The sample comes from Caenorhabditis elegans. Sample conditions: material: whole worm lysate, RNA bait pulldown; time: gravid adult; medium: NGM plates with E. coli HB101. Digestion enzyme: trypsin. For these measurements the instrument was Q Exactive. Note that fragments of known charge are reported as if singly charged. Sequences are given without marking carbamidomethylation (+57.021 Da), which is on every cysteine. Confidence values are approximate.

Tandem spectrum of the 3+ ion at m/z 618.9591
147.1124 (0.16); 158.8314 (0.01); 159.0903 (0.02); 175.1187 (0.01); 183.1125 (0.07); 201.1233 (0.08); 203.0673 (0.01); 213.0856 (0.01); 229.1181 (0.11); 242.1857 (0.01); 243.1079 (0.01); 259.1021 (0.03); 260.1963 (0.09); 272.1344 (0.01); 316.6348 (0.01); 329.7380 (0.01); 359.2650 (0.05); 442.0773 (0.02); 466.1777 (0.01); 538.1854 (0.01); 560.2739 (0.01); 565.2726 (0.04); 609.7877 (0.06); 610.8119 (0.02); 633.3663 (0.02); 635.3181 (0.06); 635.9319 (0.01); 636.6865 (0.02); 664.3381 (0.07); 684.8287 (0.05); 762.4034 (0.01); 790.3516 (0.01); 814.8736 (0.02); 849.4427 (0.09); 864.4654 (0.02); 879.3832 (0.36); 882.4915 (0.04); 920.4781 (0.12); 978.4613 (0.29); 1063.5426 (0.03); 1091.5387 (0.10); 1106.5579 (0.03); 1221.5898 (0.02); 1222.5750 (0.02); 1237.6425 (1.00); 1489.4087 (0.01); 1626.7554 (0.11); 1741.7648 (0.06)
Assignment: LDSGNFS[Formyl]WASEQTTRK [very likely]
PTMs: formylation on S7 | Elemental formula: C79H119N23O29 | Calculated monoisotopic mass: 1853.8544 Da | Error: +0.6 ppm | Explained intensity: 26% | Bonds covered: 10 of 15 | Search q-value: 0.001 | Source protein: Small ribosomal subunit protein eS8 (rps-8, P48156) | Species: Caenorhabditis elegans | Residues the ladder does not order: S3-N5, Q12-R15
Peak identities: 147.1124: y(1), 159.0903: immonium W, 201.1233: a(2), 229.1181: b(2), 259.1021: SGN internal, 633.3663: y(5), 684.8287: y(11)^2+, 762.4034: y(6), 849.4427: y(7), 920.4781: y(8), 1106.5579: y(9), 1221.5898: y(10), 1626.7554: y(14), 1741.7648: y(15)